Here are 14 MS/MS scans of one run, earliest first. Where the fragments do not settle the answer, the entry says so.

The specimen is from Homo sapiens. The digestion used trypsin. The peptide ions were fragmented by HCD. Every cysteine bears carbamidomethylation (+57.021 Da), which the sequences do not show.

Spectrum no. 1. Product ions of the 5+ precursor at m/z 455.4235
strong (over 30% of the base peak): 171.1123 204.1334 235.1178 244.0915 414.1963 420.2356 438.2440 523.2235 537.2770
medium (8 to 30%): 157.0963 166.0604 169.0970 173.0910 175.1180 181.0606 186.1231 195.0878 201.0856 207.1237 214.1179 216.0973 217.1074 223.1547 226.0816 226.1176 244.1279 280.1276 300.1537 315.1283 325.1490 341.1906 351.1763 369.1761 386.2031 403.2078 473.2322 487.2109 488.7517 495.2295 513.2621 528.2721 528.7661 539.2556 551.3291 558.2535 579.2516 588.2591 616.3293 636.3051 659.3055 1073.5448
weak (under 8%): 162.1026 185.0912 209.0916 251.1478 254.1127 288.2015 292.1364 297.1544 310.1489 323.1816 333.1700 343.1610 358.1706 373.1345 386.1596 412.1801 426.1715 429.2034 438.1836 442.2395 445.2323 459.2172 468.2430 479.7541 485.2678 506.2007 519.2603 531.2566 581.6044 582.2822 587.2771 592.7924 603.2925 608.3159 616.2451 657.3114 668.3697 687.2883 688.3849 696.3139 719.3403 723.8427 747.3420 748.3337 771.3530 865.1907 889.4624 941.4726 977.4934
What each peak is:
204.13 → y2
341.19 → y3
438.24 → y4
551.33 → y5
688.38 → y6
889.46 → y8
445.23 → y8(2+)
297.15 → y8(3+)
488.75 → y9(2+)
1073.54 → y10
537.28 → y10(2+)
587.28 → y16(3+)
171.11 → b2
300.15 → b3
414.20 → b4
513.26 → b5
941.47 → b9
186.12 → y2-H2O
323.18 → y3-H2O
420.24 → y4-H2O
528.27 → y10-H2O(2+)
528.77 → y10-NH3(2+)
592.79 → y11-H2O(2+)
657.31 → y12-H2O(2+)
386.20 → a4
485.27 → a5
292.14 → int. PHG
315.13 → int. AEN
325.15 → int. ENV-H2O
343.16 → int. ENV
358.17 → int. DKN
373.13 → int. NEE
426.17 → int. SSNH
487.21 → int. DKNE
523.22 → int. PSSNH
636.31 → int. PSSNHI
Candidate: VAENVADKNEEPSSNHIPHGK at M+1
Est. probability: 0.60
Next best: VAENVADKN[+0.9840]EEPSSNHIPHGK, 0.30
A deamidated peptide is hard to tell from a heavier isotope of the unmodified one.
Precursor neutral mass: 2272.081 Da (M+1 peak)

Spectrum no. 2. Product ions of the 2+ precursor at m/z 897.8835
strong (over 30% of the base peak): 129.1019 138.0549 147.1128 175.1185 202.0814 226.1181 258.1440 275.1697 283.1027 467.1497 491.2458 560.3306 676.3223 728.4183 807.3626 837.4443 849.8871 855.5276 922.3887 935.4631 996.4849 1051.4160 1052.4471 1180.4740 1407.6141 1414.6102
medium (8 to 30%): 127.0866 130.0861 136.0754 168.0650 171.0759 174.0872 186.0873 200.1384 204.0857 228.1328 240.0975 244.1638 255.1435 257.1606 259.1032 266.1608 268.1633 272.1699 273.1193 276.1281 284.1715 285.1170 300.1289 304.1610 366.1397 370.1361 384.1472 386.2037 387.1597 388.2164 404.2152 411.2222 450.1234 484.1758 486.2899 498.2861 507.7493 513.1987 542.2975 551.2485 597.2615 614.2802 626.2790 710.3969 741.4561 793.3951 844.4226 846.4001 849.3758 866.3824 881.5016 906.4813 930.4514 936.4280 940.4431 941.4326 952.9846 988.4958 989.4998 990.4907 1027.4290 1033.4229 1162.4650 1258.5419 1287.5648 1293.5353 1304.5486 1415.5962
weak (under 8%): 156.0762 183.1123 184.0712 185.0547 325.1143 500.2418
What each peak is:
147.11 → y1
275.17 → y2
404.22 → y3
491.25 → y4
676.32 → y6
807.36 → y7
922.39 → y8
1051.42 → y9
1180.47 → y10
1407.61 → y12
202.08 → b2
259.10 → b3
387.16 → b4
614.28 → b6
129.10 → y1-H2O
130.09 → y1-NH3
257.16 → y2-H2O
258.14 → y2-NH3
386.20 → y3-H2O
1033.42 → y9-H2O
1162.47 → y10-H2O
184.07 → b2-H2O
185.05 → b2-NH3
370.14 → b4-NH3
484.18 → b5-NH3
597.26 → b6-NH3
174.09 → a2
273.12 → int. SGQ
300.13 → int. GQN
Candidate: NSGQNLEEDMGQSEQK at M+1
Est. probability: 0.90
Calculated mass: 1792.7534 Da; Precursor neutral mass: 1793.752 Da (M+1 peak); Order not shown by the fragments: N1-S2, N5-L6, G11-Q12

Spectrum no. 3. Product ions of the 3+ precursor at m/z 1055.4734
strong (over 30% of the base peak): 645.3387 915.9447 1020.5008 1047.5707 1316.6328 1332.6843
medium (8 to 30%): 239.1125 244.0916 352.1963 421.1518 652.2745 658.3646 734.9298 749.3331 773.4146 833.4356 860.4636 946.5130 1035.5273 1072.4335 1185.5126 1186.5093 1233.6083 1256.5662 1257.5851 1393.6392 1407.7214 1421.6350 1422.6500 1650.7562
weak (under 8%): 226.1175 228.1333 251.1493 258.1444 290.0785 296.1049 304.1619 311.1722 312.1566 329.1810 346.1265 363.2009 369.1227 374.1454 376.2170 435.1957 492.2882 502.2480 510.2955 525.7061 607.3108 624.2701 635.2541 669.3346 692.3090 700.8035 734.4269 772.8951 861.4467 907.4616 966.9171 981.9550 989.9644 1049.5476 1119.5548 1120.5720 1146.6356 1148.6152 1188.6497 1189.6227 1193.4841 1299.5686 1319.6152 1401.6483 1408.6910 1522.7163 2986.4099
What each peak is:
304.16 → y2
435.20 → y3
645.34 → y5
860.46 → y7
1020.50 → y8
1119.55 → y9
1233.61 → y10
1393.64 → y11
1650.76 → y13
989.96 → y16(2+)
1256.57 → y20(2+)
363.20 → b3
652.27 → b5
749.33 → b6
1072.43 → b8
1185.51 → b9
1299.57 → b10
700.80 → b11(2+)
502.25 → y8-NH3(2+)
635.25 → b5-NH3
1421.64 → b23-H2O(2+)
311.17 → int. INT-H2O
329.18 → int. INT
421.15 → int. PCY
1186.51 → b9+i
Candidate: KAYCEPCYINTLEQCNVCSKPIMER at M+1
Est. probability: 0.90
Calculated mass: 3162.4065 Da; Precursor neutral mass: 3163.398 Da (M+1 peak); Order not shown by the fragments: K1-Y3, C4-E5, C7-Y8, E13-Q14, S19-K20, P21-I22, E24-R25

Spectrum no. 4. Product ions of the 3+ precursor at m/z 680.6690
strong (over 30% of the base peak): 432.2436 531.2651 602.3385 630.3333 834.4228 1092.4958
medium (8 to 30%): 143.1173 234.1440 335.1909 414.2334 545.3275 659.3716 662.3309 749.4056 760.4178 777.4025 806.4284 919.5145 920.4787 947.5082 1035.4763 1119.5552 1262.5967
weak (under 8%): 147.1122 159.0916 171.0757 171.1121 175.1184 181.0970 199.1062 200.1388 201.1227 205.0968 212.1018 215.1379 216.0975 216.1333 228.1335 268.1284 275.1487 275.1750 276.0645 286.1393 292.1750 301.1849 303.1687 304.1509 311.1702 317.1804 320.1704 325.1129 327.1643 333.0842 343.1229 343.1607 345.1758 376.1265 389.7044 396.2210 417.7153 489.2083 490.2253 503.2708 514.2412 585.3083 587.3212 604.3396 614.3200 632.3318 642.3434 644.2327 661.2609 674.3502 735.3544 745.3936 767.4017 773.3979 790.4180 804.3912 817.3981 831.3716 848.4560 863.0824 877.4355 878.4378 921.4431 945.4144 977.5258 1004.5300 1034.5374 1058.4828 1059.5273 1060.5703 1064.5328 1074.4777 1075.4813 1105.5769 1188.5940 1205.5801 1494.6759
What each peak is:
147.11 → y1
234.14 → y2
335.19 → y3
432.24 → y4
545.33 → y5
659.37 → y6
760.42 → y7
1035.48 → y9
1092.50 → y10
1205.58 → y11
1262.60 → y12
320.17 → b2
531.27 → b4
630.33 → b5
777.40 → b6
834.42 → b7
417.72 → b7(2+)
947.51 → b8
1004.53 → b9
1119.56 → b10
1494.68 → b13
216.13 → y2-H2O
317.18 → y3-H2O
159.09 → y3-H2O(2+)
414.23 → y4-H2O
642.34 → y6-NH3
1074.48 → y10-H2O
514.24 → b4-NH3
817.40 → b7-NH3
292.18 → a2
503.27 → a4
602.34 → a5
749.41 → a6
806.43 → a7
919.51 → a8
143.12 → int. GI-CO
171.11 → int. GI
181.10 → int. PT-H2O
199.11 → int. PT
200.14 → int. NL-CO
205.10 → int. FG
212.10 → int. PN
216.10 → int. TN
228.13 → int. NL
276.06 → int. DC
286.14 → int. IGD
311.17 → int. PNV
333.08 → int. GDC
343.16 → int. GIGD
376.13 → int. CTN
489.21 → int. CTNL
1075.48 → y10-H2O+i
Candidate: RYPNVFGIGDCTNLPTSK at M+1
Est. probability: 0.90
Calculated mass: 2037.9942 Da; Precursor neutral mass: 2038.985 Da (M+1 peak); Order not shown by the fragments: R1-Y2, P3-N4

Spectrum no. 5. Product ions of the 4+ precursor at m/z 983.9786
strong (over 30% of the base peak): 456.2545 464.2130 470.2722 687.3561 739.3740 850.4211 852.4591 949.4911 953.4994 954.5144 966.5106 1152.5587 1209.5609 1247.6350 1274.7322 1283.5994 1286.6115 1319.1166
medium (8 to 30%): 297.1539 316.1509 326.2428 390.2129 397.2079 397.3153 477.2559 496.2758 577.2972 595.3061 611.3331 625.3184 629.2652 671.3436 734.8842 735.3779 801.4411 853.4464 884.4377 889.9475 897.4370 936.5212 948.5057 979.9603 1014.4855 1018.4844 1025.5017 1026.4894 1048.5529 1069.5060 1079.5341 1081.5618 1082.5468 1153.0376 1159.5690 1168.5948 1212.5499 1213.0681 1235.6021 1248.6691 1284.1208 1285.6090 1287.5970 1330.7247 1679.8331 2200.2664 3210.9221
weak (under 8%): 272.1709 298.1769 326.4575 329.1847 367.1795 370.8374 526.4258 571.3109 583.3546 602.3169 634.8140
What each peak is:
1025.50 → y9
1285.61 → y11
889.95 → y15(2+)
1209.56 → y20(2+)
1159.57 → y30(3+)
456.25 → b4
739.37 → b7
852.46 → b8
953.50 → b9
477.26 → b9(2+)
1081.56 → b10
1168.59 → b11
470.27 → y4-H2O
1069.51 → y18-H2O(2+)
297.15 → b6-NH3(2+)
1018.48 → b18-NH3(2+)
397.21 → int. PGEI
1286.61 → y11+i
Candidate: DLARPGEITQSQAFDFEFTHVEKPYESYTGQNVK at M+1
Est. probability: 0.45
Next best: DLARPGEITQSQAFDFEFTHVEKPYESYTGQN[+0.9840]VK, 0.25; DLARPGEITQSQAFDFEFTHVEKPYESYTGQ[+0.9840]NVK, 0.15
Precursor neutral mass: 3931.885 Da (M+1 peak)

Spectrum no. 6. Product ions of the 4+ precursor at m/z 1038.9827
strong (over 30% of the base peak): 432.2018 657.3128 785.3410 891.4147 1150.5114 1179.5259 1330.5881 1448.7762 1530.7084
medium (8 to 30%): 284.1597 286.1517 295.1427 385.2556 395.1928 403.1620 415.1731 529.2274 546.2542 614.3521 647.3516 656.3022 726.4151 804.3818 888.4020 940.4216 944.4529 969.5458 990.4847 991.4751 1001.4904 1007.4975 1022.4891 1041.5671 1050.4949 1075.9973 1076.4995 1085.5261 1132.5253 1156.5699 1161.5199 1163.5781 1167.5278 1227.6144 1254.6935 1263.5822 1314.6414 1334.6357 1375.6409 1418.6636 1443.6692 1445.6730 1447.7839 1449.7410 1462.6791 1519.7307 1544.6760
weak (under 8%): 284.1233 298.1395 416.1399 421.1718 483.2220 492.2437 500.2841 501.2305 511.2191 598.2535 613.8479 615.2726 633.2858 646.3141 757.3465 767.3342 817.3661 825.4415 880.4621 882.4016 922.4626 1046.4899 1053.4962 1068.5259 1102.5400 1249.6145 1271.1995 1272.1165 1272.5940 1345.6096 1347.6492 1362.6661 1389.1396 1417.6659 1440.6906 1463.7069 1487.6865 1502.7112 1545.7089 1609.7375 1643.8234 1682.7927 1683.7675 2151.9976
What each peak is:
432.20 → y3
657.31 → y5
804.38 → y6
891.41 → y7
990.48 → y8
1150.51 → y9
1263.58 → y10
1334.64 → y11
1519.73 → y13
1682.79 → y14
1076.00 → y18(2+)
1389.14 → y23(2+)
286.15 → b2
656.30 → b6
785.34 → b7
882.40 → b8
1050.49 → b10
1179.53 → b11
1375.64 → b13
1462.68 → b14
1609.74 → b15
1345.61 → b24(2+)
415.17 → y3-NH3
767.33 → b7-H2O
1161.52 → b11-H2O
1445.67 → b14-NH3
757.35 → a7
1022.49 → a10
1347.65 → a13
284.16 → int. PVS
298.14 → int. PAE
395.19 → int. EPPA
492.24 → int. PPAEP
1076.50 → y18(2+)+i
Candidate: ERPGSEEPPAEPVSFYTQPFSHYGQALCVSFPQPCR at M+1
Est. probability: 0.55
Next best: ERPGSEEPPAEPVSFYTQPFSHYGQ[+0.9840]ALCVSFPQPCR, 0.30; something unlisted, 0.15
Precursor neutral mass: 4151.902 Da (M+1 peak)

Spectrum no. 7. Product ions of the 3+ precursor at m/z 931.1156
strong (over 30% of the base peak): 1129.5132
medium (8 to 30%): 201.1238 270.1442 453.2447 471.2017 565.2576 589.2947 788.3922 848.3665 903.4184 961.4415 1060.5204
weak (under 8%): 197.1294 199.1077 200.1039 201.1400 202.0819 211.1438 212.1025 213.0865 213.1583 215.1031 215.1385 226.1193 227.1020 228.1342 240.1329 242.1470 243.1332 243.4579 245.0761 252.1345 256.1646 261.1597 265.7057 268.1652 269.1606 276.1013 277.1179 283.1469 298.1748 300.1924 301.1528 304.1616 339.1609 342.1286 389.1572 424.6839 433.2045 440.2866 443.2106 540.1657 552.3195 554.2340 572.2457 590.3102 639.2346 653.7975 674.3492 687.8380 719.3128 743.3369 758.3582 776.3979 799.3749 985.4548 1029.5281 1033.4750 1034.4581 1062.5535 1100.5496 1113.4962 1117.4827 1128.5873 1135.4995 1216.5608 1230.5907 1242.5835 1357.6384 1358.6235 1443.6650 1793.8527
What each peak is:
304.16 → y2
433.20 → y3
589.29 → y5
788.39 → y7
903.42 → y8
1129.51 → y10
565.26 → y10(2+)
1242.58 → y11
1443.67 → y13
758.36 → b8
1135.50 → b11
443.21 → y8-H2O(2+)
270.14 → b3-H2O
1117.48 → b11-H2O
1230.59 → b12-H2O
199.11 → int. PE-CO
200.10 → int. AQ
201.12 → int. SI
202.08 → int. SN
211.14 → int. IP
213.16 → int. IV
215.14 → int. EI-CO
227.10 → int. PE
228.13 → int. NI
243.13 → int. EI
245.08 → int. ED
268.17 → int. IPG
277.12 → int. FE
298.17 → int. SIP
300.19 → int. IVS
301.15 → int. VSN
342.13 → int. PED
471.20 → int. PGCGV
572.25 → int. PGCGVT
Candidate: SSIPGCGVTFEIVSNIPEDAQGVEER at M+1
Est. probability: 0.90
Calculated mass: 2789.3178 Da; Precursor neutral mass: 2790.325 Da (M+1 peak); Order not shown by the fragments: S1-V8, T9-E11, I12-V13, S14-N15, P17-E18, A20-Q21, G22-V23, E25-R26

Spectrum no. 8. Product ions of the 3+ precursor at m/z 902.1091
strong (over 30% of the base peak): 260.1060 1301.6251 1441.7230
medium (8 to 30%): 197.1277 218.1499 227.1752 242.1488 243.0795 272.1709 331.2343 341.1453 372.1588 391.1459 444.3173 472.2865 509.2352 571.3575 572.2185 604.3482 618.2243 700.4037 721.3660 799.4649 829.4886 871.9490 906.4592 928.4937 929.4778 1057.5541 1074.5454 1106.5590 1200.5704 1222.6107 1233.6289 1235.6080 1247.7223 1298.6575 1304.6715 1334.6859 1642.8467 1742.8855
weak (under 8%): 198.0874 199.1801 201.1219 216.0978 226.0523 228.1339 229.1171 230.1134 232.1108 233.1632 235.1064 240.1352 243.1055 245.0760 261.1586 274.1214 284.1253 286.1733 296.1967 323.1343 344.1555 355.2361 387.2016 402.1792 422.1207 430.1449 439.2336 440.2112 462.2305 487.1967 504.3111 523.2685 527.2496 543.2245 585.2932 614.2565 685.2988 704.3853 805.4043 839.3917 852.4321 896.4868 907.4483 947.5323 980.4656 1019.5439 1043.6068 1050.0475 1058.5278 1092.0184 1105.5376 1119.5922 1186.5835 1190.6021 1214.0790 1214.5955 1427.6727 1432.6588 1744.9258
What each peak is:
218.15 → y2
331.23 → y3
444.32 → y4
604.35 → y5
1233.63 → y10
1304.67 → y11
1441.72 → y12
721.37 → y12(2+)
1742.89 → y15
871.95 → y15(2+)
928.49 → y16(2+)
1222.61 → y21(2+)
260.11 → b2
391.15 → b3
201.12 → y2-NH3
700.40 → y6-NH3
1214.08 → y21-NH3(2+)
243.08 → b2-NH3
232.11 → a2
344.16 → int. TNQ
402.18 → int. LCQ
Candidate: MQMNTNQLTSIHADLCQLCLLAK at M+1
Est. probability: 0.90
Calculated mass: 2702.3012 Da; Precursor neutral mass: 2703.305 Da (M+1 peak); Order not shown by the fragments: M1-Q2, N4-Q7, T9-I11, D14-L18, A22-K23

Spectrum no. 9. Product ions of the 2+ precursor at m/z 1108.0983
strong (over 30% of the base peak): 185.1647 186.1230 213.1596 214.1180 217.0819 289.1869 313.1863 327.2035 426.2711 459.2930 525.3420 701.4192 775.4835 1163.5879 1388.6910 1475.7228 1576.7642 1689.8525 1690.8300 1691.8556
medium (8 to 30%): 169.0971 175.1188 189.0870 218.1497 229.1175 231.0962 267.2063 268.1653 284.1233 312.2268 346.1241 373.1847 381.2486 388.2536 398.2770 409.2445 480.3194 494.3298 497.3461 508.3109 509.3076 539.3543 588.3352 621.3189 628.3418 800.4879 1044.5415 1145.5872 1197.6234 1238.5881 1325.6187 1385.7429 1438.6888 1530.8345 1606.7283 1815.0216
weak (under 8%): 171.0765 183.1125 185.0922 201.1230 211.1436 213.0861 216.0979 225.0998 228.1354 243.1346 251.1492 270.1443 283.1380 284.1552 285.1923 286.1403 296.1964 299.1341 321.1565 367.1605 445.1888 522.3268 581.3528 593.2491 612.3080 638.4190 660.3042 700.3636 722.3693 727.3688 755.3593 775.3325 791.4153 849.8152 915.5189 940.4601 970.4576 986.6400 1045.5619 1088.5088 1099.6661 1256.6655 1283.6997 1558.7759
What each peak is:
218.15 → y2
289.19 → y3
388.25 → y4
459.29 → y5
588.34 → y6
701.42 → y7
800.49 → y8
915.52 → y9
1388.69 → y13
1475.72 → y14
1576.76 → y15
1689.85 → y16
213.16 → b2
312.23 → b3
426.27 → b4
525.34 → b5
638.42 → b6
201.12 → y2-NH3
409.24 → b4-NH3
508.31 → b5-NH3
185.16 → a2
398.28 → a4
497.35 → a5
171.08 → int. TS-H2O
186.12 → int. VN-CO
189.09 → int. TS
213.09 → int. TE-H2O
214.12 → int. VN
231.10 → int. TE
243.13 → int. LE
313.19 → int. VNV
327.20 → int. LVN
346.12 → int. TED
Candidate: VLVNVLTSDQTEDVLEAVAAK at M+1
Est. probability: 0.90
Calculated mass: 2213.1791 Da; Precursor neutral mass: 2214.182 Da (M+1 peak); Order not shown by the fragments: V1-L2, D9-E12, A20-K21

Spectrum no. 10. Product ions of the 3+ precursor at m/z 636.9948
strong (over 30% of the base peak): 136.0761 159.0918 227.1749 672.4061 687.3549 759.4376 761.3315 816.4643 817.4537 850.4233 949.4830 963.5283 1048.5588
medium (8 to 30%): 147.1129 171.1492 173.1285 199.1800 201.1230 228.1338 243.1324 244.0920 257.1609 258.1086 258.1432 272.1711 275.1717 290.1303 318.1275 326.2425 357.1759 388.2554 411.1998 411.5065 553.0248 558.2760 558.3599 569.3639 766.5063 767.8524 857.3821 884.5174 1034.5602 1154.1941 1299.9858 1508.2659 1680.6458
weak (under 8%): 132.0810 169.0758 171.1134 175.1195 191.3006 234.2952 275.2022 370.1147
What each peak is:
147.11 → y1
275.17 → y2
388.26 → y3
558.36 → y5
672.41 → y7
759.44 → y8
816.46 → y9
963.53 → y10
1034.56 → y11
318.13 → b2
761.33 → b6
257.16 → y2-H2O
258.14 → y2-NH3
687.35 → y14-NH3(2+)
857.38 → b7-NH3
290.13 → a2
171.11 → int. GL
173.13 → int. SI-CO
199.18 → int. LL-CO
201.12 → int. SI
227.17 → int. LL
228.13 → int. NI
243.13 → int. IE
244.09 → int. EN
357.18 → int. IEN
159.09 → imm. W
Candidate: MWSIENIAFGSGGGLLQK at M+1
Est. probability: 0.90
Calculated mass: 1906.9611 Da; Precursor neutral mass: 1907.963 Da (M+1 peak); Order not shown by the fragments: M1-W2, S3-N6, G14-L15

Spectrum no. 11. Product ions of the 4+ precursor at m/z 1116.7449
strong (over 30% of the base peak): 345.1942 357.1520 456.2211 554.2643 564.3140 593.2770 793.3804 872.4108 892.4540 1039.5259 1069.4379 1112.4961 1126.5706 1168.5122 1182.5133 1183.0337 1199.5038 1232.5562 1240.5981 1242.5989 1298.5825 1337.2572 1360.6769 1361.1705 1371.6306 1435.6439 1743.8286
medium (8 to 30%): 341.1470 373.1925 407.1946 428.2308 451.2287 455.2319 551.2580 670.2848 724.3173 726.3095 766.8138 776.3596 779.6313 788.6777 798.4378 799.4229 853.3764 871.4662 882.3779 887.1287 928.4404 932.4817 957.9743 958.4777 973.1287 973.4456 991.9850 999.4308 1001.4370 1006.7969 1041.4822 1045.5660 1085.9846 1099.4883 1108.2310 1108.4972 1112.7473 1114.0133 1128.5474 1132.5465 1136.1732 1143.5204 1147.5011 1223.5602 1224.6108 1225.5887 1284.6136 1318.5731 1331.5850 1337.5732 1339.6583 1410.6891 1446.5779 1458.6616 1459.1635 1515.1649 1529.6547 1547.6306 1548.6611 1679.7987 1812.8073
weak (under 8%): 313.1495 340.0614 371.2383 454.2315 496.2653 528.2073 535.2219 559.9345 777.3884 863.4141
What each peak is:
407.19 → y3
554.26 → y4
726.31 → y6
999.43 → y8
1199.50 → y10
1298.58 → y11
1435.64 → y12
1114.01 → y20(2+)
1182.51 → y21(2+)
788.68 → y21(3+)
1458.66 → y26(2+)
357.15 → b3
456.22 → b4
593.28 → b5
724.32 → b6
853.38 → b7
1069.44 → b9
535.22 → b9(2+)
1168.51 → b10
1331.59 → b11
1446.58 → b12
1547.63 → b13
1147.50 → b20(2+)
1112.50 → b30(3+)
1812.81 → b32(2+)
766.81 → y13-H2O(2+)
1223.56 → y22-NH3(2+)
1529.65 → b13-H2O
1041.48 → b18-H2O(2+)
1318.57 → b24-NH3(2+)
341.15 → int. PEN
454.23 → int. PENI
1459.16 → y26(2+)+i
Candidate: NQNVHMESEVYDTPENIVHGSGSQLFDHVAECLGDFMEK at M+1
Est. probability: 0.40
Next best: NQNVHMESEVYDTPEN[+0.9840]IVHGSGSQLFDHVAECLGDFMEK, 0.25; NQNVHMESEVYDTPENIVHGSGSQ[+0.9840]LFDHVAECLGDFMEK, 0.20
Precursor neutral mass: 4462.950 Da (M+1 peak)

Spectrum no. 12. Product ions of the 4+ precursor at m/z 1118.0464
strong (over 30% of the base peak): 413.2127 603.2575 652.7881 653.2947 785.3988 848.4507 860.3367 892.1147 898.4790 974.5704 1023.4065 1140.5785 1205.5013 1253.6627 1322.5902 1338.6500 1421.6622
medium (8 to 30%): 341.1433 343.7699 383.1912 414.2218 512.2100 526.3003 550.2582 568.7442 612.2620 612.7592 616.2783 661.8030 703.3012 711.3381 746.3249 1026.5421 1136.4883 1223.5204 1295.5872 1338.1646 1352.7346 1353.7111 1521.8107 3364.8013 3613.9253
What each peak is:
413.21 → y3
526.30 → y4
785.40 → y6
898.48 → y7
1026.54 → y8
1140.58 → y9
1253.66 → y10
1352.73 → y11
892.11 → y22(3+)
1521.81 → y13-NH3
Candidate: N[+0.9840]LGKVGSKCCKHPEAKRMPCAEDYLSVVLNQLCVLHEK
Est. probability: 0.35
Next best: NLGKVGSKCCKHPEAKRMPCAEDYLSVVLNQLCVLHEK at M+1, 0.25; something unlisted, 0.40
A deamidated peptide is hard to tell from a heavier isotope of the unmodified one.
Precursor neutral mass: 4468.156 Da

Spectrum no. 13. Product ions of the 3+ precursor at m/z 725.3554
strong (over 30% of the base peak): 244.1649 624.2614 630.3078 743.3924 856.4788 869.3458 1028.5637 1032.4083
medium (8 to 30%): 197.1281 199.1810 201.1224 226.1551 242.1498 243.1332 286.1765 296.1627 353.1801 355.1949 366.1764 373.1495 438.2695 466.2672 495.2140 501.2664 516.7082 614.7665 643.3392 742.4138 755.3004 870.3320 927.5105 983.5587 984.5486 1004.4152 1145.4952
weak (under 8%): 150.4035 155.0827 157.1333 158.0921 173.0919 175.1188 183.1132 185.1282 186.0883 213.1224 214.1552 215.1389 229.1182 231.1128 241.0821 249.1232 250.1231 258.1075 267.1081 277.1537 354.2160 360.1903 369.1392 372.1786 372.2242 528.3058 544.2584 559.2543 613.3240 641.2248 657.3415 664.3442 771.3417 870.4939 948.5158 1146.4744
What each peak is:
244.16 → y2
372.22 → y3
501.27 → y4
630.31 → y5
743.39 → y6
856.48 → y7
927.51 → y8
1028.56 → y9
229.12 → b2
366.18 → b3
495.21 → b4
624.26 → b5
755.30 → b6
869.35 → b7
1032.41 → b8
516.71 → b8(2+)
1145.50 → b9
226.16 → y2-H2O
354.22 → y3-H2O
355.19 → y3-NH3
614.77 → b10-H2O(2+)
201.12 → a2
1004.42 → a8
155.08 → int. TA-H2O
157.13 → int. AI-CO
173.09 → int. TA
185.13 → int. AI
197.13 → int. IT-H2O
215.14 → int. IT
243.13 → int. IE
258.11 → int. EQ
267.11 → int. HE
277.15 → int. YI
286.18 → int. ITA
372.18 → int. IEE
Candidate: DLHEEMNYITAIIEEQPK at M+1
Est. probability: 0.90
Calculated mass: 2172.0409 Da; Precursor neutral mass: 2173.044 Da (M+1 peak); Order not shown by the fragments: D1-L2, P17-K18

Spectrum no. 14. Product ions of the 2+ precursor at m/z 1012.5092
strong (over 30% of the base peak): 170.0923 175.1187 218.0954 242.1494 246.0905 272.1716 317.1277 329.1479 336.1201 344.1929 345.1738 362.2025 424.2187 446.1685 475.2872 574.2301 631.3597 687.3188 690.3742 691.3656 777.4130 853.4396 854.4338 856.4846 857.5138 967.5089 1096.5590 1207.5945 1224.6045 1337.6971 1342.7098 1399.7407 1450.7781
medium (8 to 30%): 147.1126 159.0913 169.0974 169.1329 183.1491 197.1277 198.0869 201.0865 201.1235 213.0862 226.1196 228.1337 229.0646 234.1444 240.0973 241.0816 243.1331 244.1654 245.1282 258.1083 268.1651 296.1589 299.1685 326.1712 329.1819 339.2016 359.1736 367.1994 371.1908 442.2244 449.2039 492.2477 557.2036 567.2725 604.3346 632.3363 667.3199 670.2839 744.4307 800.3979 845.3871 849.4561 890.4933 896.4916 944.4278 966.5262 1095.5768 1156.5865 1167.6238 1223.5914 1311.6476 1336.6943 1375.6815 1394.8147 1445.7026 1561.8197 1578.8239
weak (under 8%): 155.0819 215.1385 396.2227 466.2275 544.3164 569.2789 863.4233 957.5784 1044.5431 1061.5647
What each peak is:
147.11 → y1
234.14 → y2
362.20 → y3
475.29 → y4
604.33 → y5
691.37 → y6
854.43 → y7
967.51 → y8
1096.56 → y9
1224.60 → y10
1337.70 → y11
1450.78 → y12
1578.82 → y13
246.09 → b2
317.13 → b3
446.17 → b4
574.23 → b5
687.32 → b6
800.40 → b7
344.19 → y3-H2O
345.17 → y3-NH3
1207.59 → y10-NH3
1561.82 → y13-NH3
229.06 → b2-NH3
557.20 → b5-NH3
670.28 → b6-NH3
218.10 → a2
201.09 → int. AE
215.14 → int. EI-CO
240.10 → int. EQ-H2O
242.15 → int. QI
243.13 → int. EI
258.11 → int. EQ
329.15 → int. AEQ
329.18 → int. IQS
371.19 → int. EQI
Candidate: NMAEQIIQEIYSQ[+0.9840]IQSK
Est. probability: 0.95
Calculated mass: 2022.9932 Da; Precursor neutral mass: 2023.004 Da; Order not shown by the fragments: N1-M2